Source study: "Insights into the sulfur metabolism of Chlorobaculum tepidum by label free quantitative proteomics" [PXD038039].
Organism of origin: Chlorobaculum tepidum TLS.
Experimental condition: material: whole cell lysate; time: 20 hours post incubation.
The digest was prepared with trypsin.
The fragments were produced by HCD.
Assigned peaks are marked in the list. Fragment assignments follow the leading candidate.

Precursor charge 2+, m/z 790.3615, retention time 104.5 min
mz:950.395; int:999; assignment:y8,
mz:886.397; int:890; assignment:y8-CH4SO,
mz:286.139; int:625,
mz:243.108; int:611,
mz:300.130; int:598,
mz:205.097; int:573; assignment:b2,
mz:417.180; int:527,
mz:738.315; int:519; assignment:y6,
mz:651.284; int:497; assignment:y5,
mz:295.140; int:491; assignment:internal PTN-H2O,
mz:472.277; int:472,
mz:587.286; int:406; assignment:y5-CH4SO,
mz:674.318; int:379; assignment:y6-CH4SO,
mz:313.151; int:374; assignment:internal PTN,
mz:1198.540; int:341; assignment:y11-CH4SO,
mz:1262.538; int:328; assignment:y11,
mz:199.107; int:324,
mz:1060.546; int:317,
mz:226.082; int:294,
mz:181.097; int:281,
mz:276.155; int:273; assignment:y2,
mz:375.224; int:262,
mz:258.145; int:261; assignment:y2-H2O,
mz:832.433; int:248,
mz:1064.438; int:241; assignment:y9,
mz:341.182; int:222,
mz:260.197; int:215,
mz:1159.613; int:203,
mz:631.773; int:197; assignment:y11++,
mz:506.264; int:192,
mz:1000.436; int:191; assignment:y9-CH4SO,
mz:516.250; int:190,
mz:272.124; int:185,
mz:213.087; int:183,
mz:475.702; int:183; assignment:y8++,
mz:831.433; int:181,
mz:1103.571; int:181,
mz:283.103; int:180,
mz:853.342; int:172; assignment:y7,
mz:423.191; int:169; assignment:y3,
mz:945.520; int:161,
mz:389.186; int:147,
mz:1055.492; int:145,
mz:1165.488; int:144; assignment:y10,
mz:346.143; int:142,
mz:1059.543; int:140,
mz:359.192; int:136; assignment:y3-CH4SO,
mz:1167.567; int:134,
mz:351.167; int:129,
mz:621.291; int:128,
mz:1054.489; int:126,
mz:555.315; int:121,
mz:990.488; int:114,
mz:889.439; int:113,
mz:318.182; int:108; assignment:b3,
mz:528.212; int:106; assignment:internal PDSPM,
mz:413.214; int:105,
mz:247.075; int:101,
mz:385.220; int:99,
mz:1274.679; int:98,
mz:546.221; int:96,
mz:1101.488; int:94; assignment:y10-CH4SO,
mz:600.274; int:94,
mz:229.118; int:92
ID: GFLPTNPDSPMM(+15.99)EK, 0.90; else GFLPTNPDSPM(+15.99)MEK, 0.05
The fragments leave the site open.
Modified residues: oxidation on M12 | Elemental formula: C68H106N16O23S2 | Theoretical neutral mass: 1578.7058 Da | Error: +1.7 ppm | Bond coverage: 10 of 13 | From protein: corrinoid adenosyltransferase (btuR, Q8KDV3) | Residues whose order the peaks leave open: G1-F2, P10-M11, E13-K14
Likely also present: NQGIITGNYM(+15.99)PDLK [z=2] - 243.108: b2, 260.197: y2, 300.130: b3, 375.224: y3, 413.214: b4, 472.277: y4, 1054.489: y9, 1167.567: y10